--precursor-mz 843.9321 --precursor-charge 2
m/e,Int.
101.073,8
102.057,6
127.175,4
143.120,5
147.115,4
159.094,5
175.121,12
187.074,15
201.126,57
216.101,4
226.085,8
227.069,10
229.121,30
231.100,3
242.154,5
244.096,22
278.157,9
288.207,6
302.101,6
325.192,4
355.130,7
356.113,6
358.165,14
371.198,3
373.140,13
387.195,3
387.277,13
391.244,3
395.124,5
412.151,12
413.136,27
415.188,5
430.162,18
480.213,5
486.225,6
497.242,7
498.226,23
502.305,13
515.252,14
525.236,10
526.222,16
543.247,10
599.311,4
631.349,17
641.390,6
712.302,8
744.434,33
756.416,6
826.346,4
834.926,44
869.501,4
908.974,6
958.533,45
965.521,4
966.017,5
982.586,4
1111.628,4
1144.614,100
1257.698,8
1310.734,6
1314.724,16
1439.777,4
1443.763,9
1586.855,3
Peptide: QDEGIWDVLEDVIR (99%)
Chemical formula: C74H115N19O26; Calculated monoisotopic mass: 1685.8261 Da; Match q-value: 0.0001; Protein match: DNA-directed RNA polymerase subunit beta' (rpoC, A0A2R7ZTM7); Position in protein: 393-406; Species: Carnobacterium divergens; Residues whose order the peaks leave open: Q1-D2, D7-V8
Interpreted peaks:
m/z 175.121: y1
m/z 288.207: y2
m/z 387.277: y3
m/z 502.305: y4
m/z 631.349: y5
m/z 744.434: y6
m/z 958.533: y8
m/z 1144.614: y9
m/z 1257.698: y10
m/z 1314.724: y11
m/z 1443.763: y12
m/z 244.096: b2
m/z 373.140: b3
m/z 430.162: b4
m/z 543.247: b5
m/z 226.085: b2-H2O
m/z 227.069: b2-NH3
m/z 355.130: b3-H2O
m/z 356.113: b3-NH3
m/z 412.151: b4-H2O
m/z 413.136: b4-NH3
m/z 525.236: b5-H2O
m/z 526.222: b5-NH3
m/z 712.302: b6-NH3
m/z 826.346: b7-H2O
m/z 101.073: a1
m/z 216.101: a2
m/z 515.252: a5
m/z 834.926: precursor-H2O^2
m/z 187.074: EG internal
m/z 302.101: DEG internal
m/z 358.165: LED internal
m/z 415.188: DEGI internal
m/z 102.057: immonium E
m/z 159.094: immonium W

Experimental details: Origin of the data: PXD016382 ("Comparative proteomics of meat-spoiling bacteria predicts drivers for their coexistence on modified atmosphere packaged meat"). Experimental condition: material: bacterial cells; medium: meat simulation medium; time: exponential growth phase. Protease for the digest: trypsin. These are HCD spectra acquired on Q Exactive HF-X.